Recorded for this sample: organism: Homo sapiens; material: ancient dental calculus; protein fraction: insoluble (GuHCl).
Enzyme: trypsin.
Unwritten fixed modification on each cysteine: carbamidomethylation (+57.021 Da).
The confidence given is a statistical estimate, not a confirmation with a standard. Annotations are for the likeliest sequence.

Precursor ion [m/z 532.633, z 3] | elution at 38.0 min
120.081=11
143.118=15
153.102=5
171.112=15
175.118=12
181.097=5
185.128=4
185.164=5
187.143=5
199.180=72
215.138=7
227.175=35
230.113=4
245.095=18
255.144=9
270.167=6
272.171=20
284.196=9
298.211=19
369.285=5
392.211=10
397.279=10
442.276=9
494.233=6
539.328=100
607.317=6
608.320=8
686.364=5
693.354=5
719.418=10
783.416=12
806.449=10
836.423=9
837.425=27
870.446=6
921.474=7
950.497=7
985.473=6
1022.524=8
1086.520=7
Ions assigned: no assignments
Peptide: unidentified